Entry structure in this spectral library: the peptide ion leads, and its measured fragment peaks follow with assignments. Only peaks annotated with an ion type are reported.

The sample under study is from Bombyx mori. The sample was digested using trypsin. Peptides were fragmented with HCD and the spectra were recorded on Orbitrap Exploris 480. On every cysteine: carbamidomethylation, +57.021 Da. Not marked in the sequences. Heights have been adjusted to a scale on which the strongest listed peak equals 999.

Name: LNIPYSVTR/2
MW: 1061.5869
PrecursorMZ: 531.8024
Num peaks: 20
136.076 50 imm Y
158.093 36 y_1-NH3
175.119 190 y_1
183.113 86 internal VT-H2O
200.140 105 a_2
201.124 17 internal VT
211.108 123 b_2-NH3
228.135 714 b_2
233.129 41 internal PY-CO
259.140 23 y_2-NH3
261.123 30 internal PY
341.221 19 b_3
361.696 95 y_6++
462.269 70 y_4
625.332 133 y_5
704.376 29 y_6-H2O
705.361 51 y_6-NH3
722.385 999 y_6
835.465 128 y_7
949.515 41 y_8
Confidence in the match: 0.99

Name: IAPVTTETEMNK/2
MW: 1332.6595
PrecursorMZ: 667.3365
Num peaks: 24
141.103 96 internal AP-CO
147.113 86 y_1
157.134 216 a_2
169.098 126 internal AP
169.134 978 internal PV-CO
185.129 144 b_2
197.129 421 internal PV
201.124 39 internal VT
261.156 126 y_2
280.166 39 internal PVT-H2O
282.181 38 b_3
298.177 129 internal PVT
392.197 115 y_3
521.239 58 y_4
566.273 108 y_10-H2O++
575.278 248 y_10++
622.288 142 y_5
751.331 113 y_6
852.379 253 y_7
935.416 45 y_8-H2O
936.406 46 y_8-NH3
953.427 999 y_8
1052.496 256 y_9
1149.549 218 y_10
Confidence in the match: 0.99

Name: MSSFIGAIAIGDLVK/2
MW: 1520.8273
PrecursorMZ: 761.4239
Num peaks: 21
191.085 117 a_2
207.113 220 internal SF-CO
219.080 211 b_2
235.108 109 internal SF
242.151 99 internal IGA
286.141 91 internal IGD
288.102 396 b_3-H2O
304.130 132 internal SSF-H2O
306.112 151 b_3
313.190 148 internal GAIA
322.141 86 internal SSF
359.265 88 y_3
425.185 145 a_4
453.182 88 b_4
531.316 278 y_5
644.401 196 y_6
715.436 334 y_7
828.522 265 y_8
899.557 138 y_9
956.580 999 y_10
1069.665 306 y_11
Confidence in the match: 0.99